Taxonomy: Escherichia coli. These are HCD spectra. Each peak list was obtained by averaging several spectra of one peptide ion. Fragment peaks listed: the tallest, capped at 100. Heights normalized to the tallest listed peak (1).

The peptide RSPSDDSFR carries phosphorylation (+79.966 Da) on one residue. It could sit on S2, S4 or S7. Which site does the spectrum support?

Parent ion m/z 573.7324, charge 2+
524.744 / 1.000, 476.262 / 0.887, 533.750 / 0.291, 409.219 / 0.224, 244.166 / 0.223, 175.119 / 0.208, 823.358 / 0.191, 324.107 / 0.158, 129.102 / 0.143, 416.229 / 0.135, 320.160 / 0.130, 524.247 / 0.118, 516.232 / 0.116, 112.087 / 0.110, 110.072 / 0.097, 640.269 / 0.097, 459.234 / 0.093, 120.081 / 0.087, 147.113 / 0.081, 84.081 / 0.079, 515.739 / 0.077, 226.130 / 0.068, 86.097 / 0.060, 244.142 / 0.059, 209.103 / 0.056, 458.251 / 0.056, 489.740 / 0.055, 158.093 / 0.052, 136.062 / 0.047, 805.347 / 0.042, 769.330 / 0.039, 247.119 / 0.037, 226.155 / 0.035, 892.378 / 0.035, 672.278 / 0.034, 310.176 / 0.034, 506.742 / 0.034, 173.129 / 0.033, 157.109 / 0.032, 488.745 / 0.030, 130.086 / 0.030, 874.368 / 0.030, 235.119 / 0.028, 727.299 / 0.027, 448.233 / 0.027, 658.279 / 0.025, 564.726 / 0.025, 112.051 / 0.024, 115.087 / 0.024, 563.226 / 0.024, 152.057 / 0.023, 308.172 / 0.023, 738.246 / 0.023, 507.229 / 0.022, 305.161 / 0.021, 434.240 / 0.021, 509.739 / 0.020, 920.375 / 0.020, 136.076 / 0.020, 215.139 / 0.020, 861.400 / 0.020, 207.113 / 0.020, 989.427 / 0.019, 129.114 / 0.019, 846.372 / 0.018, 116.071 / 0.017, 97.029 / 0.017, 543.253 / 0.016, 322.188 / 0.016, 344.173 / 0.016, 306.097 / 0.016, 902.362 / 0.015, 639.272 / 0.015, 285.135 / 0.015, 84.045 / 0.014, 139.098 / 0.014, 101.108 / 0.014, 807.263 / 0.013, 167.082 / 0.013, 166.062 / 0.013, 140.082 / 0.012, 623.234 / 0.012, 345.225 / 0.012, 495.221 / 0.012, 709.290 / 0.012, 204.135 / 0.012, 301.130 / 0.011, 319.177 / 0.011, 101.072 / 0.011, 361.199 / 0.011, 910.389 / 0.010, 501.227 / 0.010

Assigned site S2: RS[Phospho]PSDDSFR. b2 at 324.107 and y7 at 823.358 can be matched with the modification on S2, but not with it on S4. S2 accounts for b2 at 324.107, y3 at 409.219 and y7 at 823.358, which S7 cannot do.

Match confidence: 0.98
Marked peaks: [(524.744, "p-H3PO4 2+"), (409.219, "y3"), (175.119, "y1"), (823.358, "y7"), (324.107, "b2"), (524.247, "y4"), (112.087, "immonium R-NH3"), (640.269, "b6-H3PO4"), (120.081, "immonium F"), (226.130, "b2-H3PO4"), (158.093, "y1-NH3"), (805.347, "y7-H2O"), (892.378, "y8-H3PO4"), (157.109, "y1-H2O"), (874.368, "b8-H3PO4"), (727.299, "b7-H3PO4"), (564.726, "p-H2O 2+"), (738.246, "b6"), (305.161, "y2-NH3"), (129.114, "a1"), (322.188, "y2"), (306.097, "b2-H2O"), (639.272, "y5"), (807.263, "b7-H2O")]